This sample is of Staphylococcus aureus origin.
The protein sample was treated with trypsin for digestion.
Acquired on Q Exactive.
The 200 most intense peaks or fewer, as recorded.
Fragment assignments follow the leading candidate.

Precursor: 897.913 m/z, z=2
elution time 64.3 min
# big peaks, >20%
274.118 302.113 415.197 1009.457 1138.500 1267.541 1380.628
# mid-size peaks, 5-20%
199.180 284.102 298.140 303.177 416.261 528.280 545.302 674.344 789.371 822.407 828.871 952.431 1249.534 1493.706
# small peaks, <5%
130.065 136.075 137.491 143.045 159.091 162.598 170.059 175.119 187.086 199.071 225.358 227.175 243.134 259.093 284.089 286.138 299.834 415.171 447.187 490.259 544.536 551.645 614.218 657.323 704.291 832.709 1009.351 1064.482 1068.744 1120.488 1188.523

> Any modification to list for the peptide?
No, none to report.

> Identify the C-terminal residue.
Arginine, written R.

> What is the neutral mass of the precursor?
The m/z less the proton mass (1.00728), all multiplied by 2, is 1793.811 Da.

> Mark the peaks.
mz,ion
175.119,y1
303.177,y3
416.261,y4
545.302,y5
674.344,y6
789.371,y7
952.431,y8
1009.457,y9
1138.500,y10
1267.541,y11
1380.628,y12
1493.706,y13
302.113,b2
415.197,b3
528.280,b4
657.323,b5
1120.488,y10-H2O
1249.534,y11-H2O
284.102,b2-H2O
274.118,a2
199.180,int. LI-CO
227.175,int. LI
243.134,int. IE
259.093,int. EE
136.075,imm(Y)
159.091,imm(W)

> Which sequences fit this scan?
DWLIEEGYDEELGAR - 0.99